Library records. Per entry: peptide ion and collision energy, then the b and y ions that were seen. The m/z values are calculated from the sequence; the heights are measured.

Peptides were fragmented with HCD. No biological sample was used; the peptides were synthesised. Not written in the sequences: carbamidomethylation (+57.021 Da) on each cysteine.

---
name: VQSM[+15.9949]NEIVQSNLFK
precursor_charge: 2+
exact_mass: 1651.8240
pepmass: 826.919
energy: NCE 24
mz: [147.113,228.134,294.181,315.166,407.265,462.202,521.308,576.245,596.322,608.340,669.840,705.287,713.356,736.399,777.385,835.467,917.440,948.551,1045.498,1077.594,1132.530,1191.637,1246.573,1338.672,1359.657,1425.704,1506.726]
I: [14,99,30,17,12,10,15,7,1,49,5,20,68,78,29,99,16,59,8,19,6,36,2,13,7,100,2]
annotation: ["y1","b2","y2","b3","y3","b4","y4","b5","y10^2","y5","y11^2","b6","y12^2","y6","y13^2","y7","b8","y8","b9","y9","b10","y10","b11","y11","b12","y12","b13"]

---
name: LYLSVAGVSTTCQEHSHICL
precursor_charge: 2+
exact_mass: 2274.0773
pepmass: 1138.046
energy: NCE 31
mz: [277.155,292.133,390.239,405.217,477.271,542.276,629.308,704.398,736.816,766.366,803.466,814.861,850.380,895.409,899.914,935.941,943.430,992.483,999.972,1023.468,1081.504,1183.498,1284.546,1385.594,1472.626,1571.694,1628.716,1699.753,1798.821,1885.853]
I: [95,14,25,7,20,7,10,10,7,25,4,8,12,13,8,6,11,4,7,5,6,18,22,21,100,18,68,66,9,9]
annotation: ["b2","y2","b3","y3","b4","y4","y5","b7","y12^2","y6","b8","y14^2","y15^2","y7","y16^2","b17^2","y17^2","b18^2","y18^2","y8","y19^2","y9","y10","y11","y12","y13","y14","y15","y16","y17"]

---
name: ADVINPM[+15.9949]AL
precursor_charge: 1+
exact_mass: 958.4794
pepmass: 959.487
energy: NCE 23
mz: [286.140,350.174,399.224,447.227,513.267,561.270,610.320,674.354,757.355,773.423,828.392]
I: [2,1,2,100,5,25,2,4,5,1,15]
annotation: ["b3","y3","b4","y4","b5","y5","b6","y6","b7","y7","b8"]

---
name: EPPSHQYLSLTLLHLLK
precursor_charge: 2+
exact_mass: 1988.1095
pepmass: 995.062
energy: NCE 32
mz: [147.113,260.197,373.281,510.340,623.424,882.014,930.541,1037.672,1150.756,1313.819,1665.969,1763.021]
I: [36,24,55,87,31,25,100,42,38,34,24,23]
annotation: ["y1","y2","y3","y4","y5","y15^2","y16^2","y9","y10","y11","y14","y15"]